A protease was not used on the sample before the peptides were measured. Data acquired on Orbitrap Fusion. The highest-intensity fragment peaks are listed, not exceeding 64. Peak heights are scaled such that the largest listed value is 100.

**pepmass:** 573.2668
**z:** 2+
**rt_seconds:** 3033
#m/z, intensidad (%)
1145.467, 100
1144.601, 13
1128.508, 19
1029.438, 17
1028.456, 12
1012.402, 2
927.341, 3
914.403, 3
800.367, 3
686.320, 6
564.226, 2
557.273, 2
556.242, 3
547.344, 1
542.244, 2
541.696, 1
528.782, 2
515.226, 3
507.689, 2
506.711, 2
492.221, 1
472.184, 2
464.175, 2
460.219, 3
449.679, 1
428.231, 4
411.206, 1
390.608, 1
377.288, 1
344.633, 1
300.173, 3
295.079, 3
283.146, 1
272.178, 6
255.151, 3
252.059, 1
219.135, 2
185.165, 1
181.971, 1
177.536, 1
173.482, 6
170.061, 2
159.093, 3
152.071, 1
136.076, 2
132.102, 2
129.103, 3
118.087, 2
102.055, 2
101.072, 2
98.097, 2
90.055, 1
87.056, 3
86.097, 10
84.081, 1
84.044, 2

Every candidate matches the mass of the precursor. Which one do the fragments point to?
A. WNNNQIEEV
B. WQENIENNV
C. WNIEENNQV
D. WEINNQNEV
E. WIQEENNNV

Which one? E, WIQEENNNV. The matched b and y ions number 2 for A, 4 for B, 2 for C, 2 for D and 9 for E.

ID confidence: near certain, 99%
Fragment ions: [(84.04, "imm(E-H2O)"), (86.10, "imm(L/I)"), (87.06, "imm(N)"), (101.07, "imm(Q)"), (102.06, "imm(E)"), (118.09, "y1"), (159.09, "imm(W)"), (272.18, "a2"), (300.17, "b2"), (411.21, "b3-NH3"), (428.23, "b3"), (460.22, "y4"), (472.18, "internal ENNN"), (557.27, "b4"), (686.32, "b5"), (800.37, "b6"), (914.40, "b7"), (1028.46, "b8")]